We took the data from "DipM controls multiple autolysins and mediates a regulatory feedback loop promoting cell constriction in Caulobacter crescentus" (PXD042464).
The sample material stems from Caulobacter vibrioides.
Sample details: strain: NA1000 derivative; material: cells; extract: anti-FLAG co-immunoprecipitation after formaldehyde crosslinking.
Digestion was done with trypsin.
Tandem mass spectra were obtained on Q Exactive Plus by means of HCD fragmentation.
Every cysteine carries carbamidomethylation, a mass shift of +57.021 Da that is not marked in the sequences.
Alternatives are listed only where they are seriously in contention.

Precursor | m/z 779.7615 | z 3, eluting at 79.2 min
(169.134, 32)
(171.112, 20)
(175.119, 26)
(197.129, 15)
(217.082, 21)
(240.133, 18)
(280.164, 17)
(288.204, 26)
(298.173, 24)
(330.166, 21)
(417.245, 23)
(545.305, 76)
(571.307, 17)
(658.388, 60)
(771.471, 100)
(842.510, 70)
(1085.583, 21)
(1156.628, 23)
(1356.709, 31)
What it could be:
#1 GLSELAPVTIAEADQALIQEIR (0.99)
Modified residues: none | Calculated mass: 2336.2587 Da | Explained intensity: 94% | Protein match: Multifunctional fatty acid oxidation complex subunit alpha FadJ (CCNA_00074, A0A0H3C4F3) | Location: 614-635 | Residues whose order the peaks leave open: G1-L2, S3-A6, P7-I10, A11-E12, D14-Q15
Fragment matches:
- 771.471: y6
- 545.305: y4
- 842.510: y7
- 658.388: y5
- 169.134: internal-PV-28
- 1356.709: y12
- 175.119: y1
- 288.204: y2
- 1156.628: y10
- 417.245: y3
- 217.082: internal-SE
- 1085.583: y9
- 330.166: internal-LSE
- 171.112: b2
- 240.133: b3-18
- 571.307: b6
- 197.129: internal-PV